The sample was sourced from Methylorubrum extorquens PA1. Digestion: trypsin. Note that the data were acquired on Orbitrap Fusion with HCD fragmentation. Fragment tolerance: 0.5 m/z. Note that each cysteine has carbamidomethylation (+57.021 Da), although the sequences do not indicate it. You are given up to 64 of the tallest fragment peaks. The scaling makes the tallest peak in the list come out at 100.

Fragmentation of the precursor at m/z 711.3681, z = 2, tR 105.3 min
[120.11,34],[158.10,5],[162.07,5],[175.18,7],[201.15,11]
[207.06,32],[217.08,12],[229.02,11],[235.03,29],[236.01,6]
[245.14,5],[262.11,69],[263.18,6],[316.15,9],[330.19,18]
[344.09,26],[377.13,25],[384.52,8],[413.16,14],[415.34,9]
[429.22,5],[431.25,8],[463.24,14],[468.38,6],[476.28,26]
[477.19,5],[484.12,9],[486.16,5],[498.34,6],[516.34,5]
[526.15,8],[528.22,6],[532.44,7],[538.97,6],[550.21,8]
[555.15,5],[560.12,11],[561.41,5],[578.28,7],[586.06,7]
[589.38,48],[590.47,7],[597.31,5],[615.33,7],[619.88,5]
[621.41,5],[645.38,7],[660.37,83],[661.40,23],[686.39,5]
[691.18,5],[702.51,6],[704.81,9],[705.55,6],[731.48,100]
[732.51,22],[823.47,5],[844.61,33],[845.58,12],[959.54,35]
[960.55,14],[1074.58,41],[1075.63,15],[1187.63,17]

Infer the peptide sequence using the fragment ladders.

A precursor at m/z 711.3681 with charge 2+ means a neutral mass of 1420.722 Da.

y series, read from the C-terminus, beginning at water plus a proton (19.018):
y1 175.18: +156.16 = R
y2 262.11: +86.93 = S
y3 377.13: +115.02 = D
y4 476.28: +99.15 = V
y5 589.38: +113.10 = L/I
y6 660.37: +70.99 = A
y7 731.48: +71.11 = A
y8 844.61: +113.13 = L/I
y9 959.54: +114.93 = D
y10 1074.58: +115.04 = D
y11 1187.63: +113.05 = L/I
Final y -> MH+: 234.10 = a gap that fits A + Y, or F + S, or H + P, or M(+15.99) + S (order open)

Reading the b ions from the N-terminus, with a proton (1.007) as the start:
b2 235.03: +234.02 = a gap that fits A + Y, or F + S, or H + P, or M(+15.99) + S (order open)
b4 463.24: +228.21 = a gap that fits D + L/I, or E + V, or M + P, or N + N (order open)
b5 578.28: +115.04 = D

Reading, N- to C-terminus: (234.02 Da)LDDLAALVDSR (unresolved stretches are given as masses). I and L are not distinguished.

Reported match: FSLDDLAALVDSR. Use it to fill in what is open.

FS weighs 234.100, for the gap of 234.02.
Calculated mass 1420.720 Da; observed 1420.722 Da.

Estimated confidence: 0.99
Annotation:
158.10 y1-NH3
175.18 y1
207.06 a2
217.08 b2-H2O
235.03 b2
245.14 y2-NH3
262.11 y2
330.19 b3-H2O
377.13 y3
463.24 b4
476.28 y4
477.19 y4 iso1
550.21 a5
560.12 b5-H2O
578.28 b5
589.38 y5
590.47 y5 iso1
660.37 y6
661.40 y6 iso1
702.51 parent-H2O++
731.48 y7
732.51 y7 iso1
844.61 y8
845.58 y8 iso1
959.54 y9
960.55 y9 iso1
1074.58 y10
1075.63 y10 iso1
1187.63 y11